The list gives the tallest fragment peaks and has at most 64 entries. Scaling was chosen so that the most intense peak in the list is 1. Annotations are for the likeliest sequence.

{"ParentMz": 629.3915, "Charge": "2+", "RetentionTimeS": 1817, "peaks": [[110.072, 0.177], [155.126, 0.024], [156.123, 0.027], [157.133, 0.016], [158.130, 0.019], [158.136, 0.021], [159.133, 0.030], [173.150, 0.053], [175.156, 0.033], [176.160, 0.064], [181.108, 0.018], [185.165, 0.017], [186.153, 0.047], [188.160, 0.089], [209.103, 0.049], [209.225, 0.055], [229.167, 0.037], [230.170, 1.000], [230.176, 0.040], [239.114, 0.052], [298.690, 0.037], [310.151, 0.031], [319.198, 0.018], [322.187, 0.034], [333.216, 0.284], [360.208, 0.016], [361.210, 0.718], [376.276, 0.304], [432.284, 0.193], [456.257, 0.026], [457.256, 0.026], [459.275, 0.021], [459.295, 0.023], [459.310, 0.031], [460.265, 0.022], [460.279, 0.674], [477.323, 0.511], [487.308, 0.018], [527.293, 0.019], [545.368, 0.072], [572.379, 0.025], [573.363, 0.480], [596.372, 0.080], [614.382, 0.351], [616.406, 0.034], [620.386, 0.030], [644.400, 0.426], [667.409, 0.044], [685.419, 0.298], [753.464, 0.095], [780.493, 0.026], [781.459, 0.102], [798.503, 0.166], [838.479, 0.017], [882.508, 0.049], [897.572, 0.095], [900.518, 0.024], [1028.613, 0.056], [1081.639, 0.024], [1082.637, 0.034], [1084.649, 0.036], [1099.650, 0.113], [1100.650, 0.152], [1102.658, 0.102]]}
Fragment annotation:
- intact tag, 230.170
- b1, 361.210
- b2, 460.279
- y2, 477.323
- b3, 573.363
- b4, 644.400
- y3, 614.382
- y1, 376.276
- y4, 685.419
- a1, 333.216
- a2, 432.284
- immonium H, 110.072
- y5, 798.503
- b5, 781.459
- a5, 753.464
- y6, 897.572
- y3-H2O, 596.372
- a3, 545.368
- int. HT, 239.114
- b6, 882.508
- int. AH, 209.103
- y4-H2O, 667.409
- int. IAH, 322.187
- a4, 616.406
- y2-H2O, 459.310
- int. AHT, 310.151
- precursor-H2O++, 620.386
- y5-H2O, 780.493
- int. AH-CO, 181.108
Peptide candidates:
1. (+229.16)-MVIAHTK(+229.16) 99%
Elemental formula: C51[13C]8H102N12[15N]2O13S
Calculated mass: 1256.7681 Da
Explained intensity: 82%

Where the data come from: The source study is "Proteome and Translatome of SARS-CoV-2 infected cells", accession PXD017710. The sample was obtained from Homo sapiens. Protein digestion was performed with trypsin. Fragmentation was carried out by HCD, with Q Exactive HF as the instrument.